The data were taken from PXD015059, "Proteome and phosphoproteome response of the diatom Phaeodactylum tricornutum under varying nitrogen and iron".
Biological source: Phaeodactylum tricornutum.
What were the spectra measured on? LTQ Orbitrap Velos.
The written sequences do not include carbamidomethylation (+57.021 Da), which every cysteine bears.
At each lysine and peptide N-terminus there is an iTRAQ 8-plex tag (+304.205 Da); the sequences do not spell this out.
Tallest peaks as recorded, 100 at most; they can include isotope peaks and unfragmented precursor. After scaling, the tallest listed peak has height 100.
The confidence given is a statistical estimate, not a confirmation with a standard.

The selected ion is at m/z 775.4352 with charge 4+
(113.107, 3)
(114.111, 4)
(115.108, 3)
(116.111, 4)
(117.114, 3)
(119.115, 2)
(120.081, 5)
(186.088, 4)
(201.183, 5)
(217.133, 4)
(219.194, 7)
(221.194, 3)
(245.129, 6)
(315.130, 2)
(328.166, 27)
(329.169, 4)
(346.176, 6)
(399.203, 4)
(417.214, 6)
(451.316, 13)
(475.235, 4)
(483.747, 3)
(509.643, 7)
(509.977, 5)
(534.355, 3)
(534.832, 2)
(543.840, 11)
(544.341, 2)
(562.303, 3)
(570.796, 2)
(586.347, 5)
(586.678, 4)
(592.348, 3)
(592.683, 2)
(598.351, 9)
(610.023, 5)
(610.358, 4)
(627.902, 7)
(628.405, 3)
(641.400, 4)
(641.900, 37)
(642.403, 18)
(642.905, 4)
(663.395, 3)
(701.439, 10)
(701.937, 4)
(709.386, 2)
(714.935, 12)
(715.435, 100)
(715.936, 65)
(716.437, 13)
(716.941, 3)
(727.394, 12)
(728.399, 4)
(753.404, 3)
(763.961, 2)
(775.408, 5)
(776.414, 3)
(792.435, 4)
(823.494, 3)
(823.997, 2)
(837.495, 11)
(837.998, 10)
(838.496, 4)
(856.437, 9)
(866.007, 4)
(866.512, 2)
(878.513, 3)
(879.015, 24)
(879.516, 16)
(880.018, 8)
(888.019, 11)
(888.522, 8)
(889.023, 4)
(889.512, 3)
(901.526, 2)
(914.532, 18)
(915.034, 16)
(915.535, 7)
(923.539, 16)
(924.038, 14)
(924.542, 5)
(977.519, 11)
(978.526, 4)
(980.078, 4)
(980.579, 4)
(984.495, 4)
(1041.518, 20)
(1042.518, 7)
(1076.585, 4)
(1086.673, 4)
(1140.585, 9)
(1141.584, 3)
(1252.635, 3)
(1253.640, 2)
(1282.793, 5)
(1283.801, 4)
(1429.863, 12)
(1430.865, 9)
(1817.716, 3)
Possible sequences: {"KFTTPVFPFTAIVGQEEM(+15.99)K": "99%"}
Modified residues: oxidation on M18
Mass error: -5.6 ppm
Explained intensity: 83%
Bonds covered: 14 of 18
Order not fixed by the main ion series: K1-T4, P5-V6
Annotated peaks:
  113.107 reporter
  114.111 reporter
  115.108 reporter
  116.111 reporter
  117.114 reporter
  119.115 reporter
  186.088 int GQ
  217.133 int FP-CO
  245.129 int FP
  315.130 int GQE
  328.166 int PFT-H2O
  329.169 int PFT-H2O iso1
  346.176 int PFT
  417.214 int PFTA
  451.316 y1
  483.747 y5-H2O++
  534.355 y2-CH4SO
  534.832 b4-H2O++
  543.840 b4++
  544.341 b4++ iso1
  570.796 y7++
  598.351 y2
  641.900 b6++
  642.403 b6++ iso1
  642.905 b6++ iso2
  663.395 y3-CH4SO
  709.386 y3-H2O
  715.435 b7++
  715.936 b7++ iso1
  716.437 b7++ iso2
  716.941 b7++ iso3
  727.394 y3
  728.399 y3 iso1
  763.961 b8++
  792.435 y4-CH4SO
  837.495 b9++
  837.998 b9++ iso1
  838.496 b9++ iso2
  856.437 y4
  879.015 b10-H2O++
  879.516 b10-H2O++ iso1
  880.018 b10-H2O++ iso2
  888.019 b10++
  888.522 b10++ iso1
  889.023 b10++ iso2
  889.512 b10++ iso3
  914.532 b11-H2O++
  915.034 b11-H2O++ iso1
  915.535 b11-H2O++ iso2
  923.539 b11++
  924.038 b11++ iso1
  924.542 b11++ iso2
  977.519 y6-CH4SO
  978.526 y6-CH4SO iso1
  980.078 b12++
  980.579 b12++ iso1
  984.495 y5
  1041.518 y6
  1042.518 y6 iso1
  1076.585 y7-CH4SO
  1086.673 b4
  1140.585 y7
  1141.584 y7 iso1
  1282.793 b6
  1283.801 b6 iso1
  1429.863 b7
  1430.865 b7 iso1